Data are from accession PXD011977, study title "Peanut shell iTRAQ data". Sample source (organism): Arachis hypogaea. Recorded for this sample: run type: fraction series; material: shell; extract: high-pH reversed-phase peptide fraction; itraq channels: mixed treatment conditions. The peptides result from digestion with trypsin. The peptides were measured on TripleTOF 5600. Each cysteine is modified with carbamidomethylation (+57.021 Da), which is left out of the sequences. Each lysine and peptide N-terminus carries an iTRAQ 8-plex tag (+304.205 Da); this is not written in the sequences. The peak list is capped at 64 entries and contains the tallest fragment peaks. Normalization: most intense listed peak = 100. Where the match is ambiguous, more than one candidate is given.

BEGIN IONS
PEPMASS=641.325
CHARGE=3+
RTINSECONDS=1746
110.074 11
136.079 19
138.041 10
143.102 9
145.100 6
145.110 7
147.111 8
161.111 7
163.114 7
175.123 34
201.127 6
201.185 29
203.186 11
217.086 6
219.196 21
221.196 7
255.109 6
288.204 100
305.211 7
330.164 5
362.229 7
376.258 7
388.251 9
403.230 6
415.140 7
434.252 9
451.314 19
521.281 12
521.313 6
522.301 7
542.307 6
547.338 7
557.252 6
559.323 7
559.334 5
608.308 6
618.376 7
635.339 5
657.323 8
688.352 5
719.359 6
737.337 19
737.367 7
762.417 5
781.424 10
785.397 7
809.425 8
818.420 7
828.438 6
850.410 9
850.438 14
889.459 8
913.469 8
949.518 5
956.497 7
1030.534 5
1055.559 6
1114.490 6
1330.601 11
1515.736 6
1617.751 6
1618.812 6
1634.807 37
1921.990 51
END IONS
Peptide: TDSELVEAVDRDLR
Estimated confidence: 99%
Elemental formula: C73[13C]7H136N23[15N]O30 | Theoretical neutral mass: 1921.0059 Da | Explained intensity: 33% | Precursor neutral mass: 1920.953 Da | Order not shown by the fragments: T1-D2, E7-D10, L13-R14
Fragment annotation: 288.204 [y2], 305.211 [whole tag], 330.164 [int. SEL], 403.230 [y3], 521.281 [b2], 542.307 [y4-NH3], 559.334 [y4], 608.308 [b3], 635.339 [precursor-H2O³⁺], 657.323 [y5-NH3], 719.359 [b4-H2O], 737.367 [b4], 850.438 [b5], 949.518 [b6], 956.497 [y8-NH3], 1055.559 [y9-NH3], 1634.807 [b12]